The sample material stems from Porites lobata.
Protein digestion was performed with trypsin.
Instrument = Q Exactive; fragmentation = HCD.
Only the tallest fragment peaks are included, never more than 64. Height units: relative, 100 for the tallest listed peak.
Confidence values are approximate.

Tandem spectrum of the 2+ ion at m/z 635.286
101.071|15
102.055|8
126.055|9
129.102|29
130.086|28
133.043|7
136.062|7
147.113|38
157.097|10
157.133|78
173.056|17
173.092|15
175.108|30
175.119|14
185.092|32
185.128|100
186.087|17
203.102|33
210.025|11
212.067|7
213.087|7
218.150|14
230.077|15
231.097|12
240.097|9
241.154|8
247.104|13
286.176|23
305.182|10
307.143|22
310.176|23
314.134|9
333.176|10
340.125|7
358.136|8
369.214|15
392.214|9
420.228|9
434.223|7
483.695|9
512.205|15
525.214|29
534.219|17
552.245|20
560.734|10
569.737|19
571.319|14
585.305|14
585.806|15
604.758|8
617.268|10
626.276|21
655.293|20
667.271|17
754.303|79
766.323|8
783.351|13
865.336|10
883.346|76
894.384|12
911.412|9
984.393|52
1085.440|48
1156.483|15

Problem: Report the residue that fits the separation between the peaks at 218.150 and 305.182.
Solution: Peak-to-peak difference 87.032; matches serine (S), residue mass 87.032.

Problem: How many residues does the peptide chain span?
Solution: A total of 12 residues.

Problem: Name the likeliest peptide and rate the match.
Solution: LATTESDC[Carbamidomethyl]SSAK (high)

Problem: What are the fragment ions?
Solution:
- 102.055: imm E
- 129.102: y1-H2O
- 130.086: y1-NH3
- 133.043: imm C(cam)
- 147.113: y1
- 157.133: a2
- 173.092: internal AT
- 175.108: internal TT-CO
- 185.092: internal TT-H2O
- 185.128: b2
- 203.102: internal TT
- 213.087: internal TE-H2O
- 218.150: y2
- 231.097: internal TE
- 286.176: b3
- 305.182: y3
- 369.214: b4-H2O
- 392.214: y4
- 483.695: y9-H2O^2+
- 534.219: y10-H2O^2+
- 552.245: y5
- 569.737: y11-H2O^2+
- 626.276: p-H2O^2+
- 667.271: y6
- 754.303: y7
- 865.336: y8-H2O
- 883.346: y8
- 984.393: y9
- 1085.440: y10
- 1156.483: y11

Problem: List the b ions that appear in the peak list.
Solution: b2 and b3.